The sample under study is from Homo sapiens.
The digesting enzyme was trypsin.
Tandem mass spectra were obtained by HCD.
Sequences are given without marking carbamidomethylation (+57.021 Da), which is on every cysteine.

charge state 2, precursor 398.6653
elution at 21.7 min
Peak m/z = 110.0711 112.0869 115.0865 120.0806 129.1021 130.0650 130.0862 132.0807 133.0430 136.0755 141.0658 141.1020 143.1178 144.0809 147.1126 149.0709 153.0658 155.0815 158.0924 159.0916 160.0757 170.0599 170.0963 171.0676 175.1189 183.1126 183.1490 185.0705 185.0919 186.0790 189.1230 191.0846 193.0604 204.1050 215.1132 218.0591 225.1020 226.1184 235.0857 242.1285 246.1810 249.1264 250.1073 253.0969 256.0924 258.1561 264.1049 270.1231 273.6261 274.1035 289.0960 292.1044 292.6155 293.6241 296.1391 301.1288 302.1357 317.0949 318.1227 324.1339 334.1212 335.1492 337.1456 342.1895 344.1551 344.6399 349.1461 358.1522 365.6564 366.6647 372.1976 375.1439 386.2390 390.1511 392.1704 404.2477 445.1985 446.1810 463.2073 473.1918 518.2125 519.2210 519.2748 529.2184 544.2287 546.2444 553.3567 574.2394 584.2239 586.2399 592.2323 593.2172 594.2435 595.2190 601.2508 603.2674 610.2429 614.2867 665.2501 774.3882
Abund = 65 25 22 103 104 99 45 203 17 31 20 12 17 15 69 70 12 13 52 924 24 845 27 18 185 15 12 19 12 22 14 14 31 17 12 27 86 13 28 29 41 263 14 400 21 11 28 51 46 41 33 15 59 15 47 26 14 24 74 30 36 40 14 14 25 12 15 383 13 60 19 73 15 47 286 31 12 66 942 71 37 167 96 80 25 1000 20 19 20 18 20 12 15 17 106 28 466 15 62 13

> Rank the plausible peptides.
WM(+15.99)AGCR (confidence 99%)

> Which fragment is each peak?
  112.0869 immonium R-NH3
  133.0430 immonium C(cam)
  158.0924 y1-NH3
  159.0916 immonium W
  175.1189 y1
  270.1231 b2-CH4SO
  289.0960 internal AGC
  318.1227 y2-NH3
  334.1212 b2
  335.1492 y2
  366.6647 prec-CH4SO^2+
  375.1439 y3-NH3
  390.1511 prec-NH3^2+
  392.1704 y3
  445.1985 y4-H2O
  446.1810 y4-NH3
  463.2073 y4
  546.2444 y5-CH4SO
  593.2172 y5-NH3
  610.2429 y5

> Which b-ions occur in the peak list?
b2.

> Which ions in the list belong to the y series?
y1, y2, y3, y4 and y5.

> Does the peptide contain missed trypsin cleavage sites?
The peptide contains none.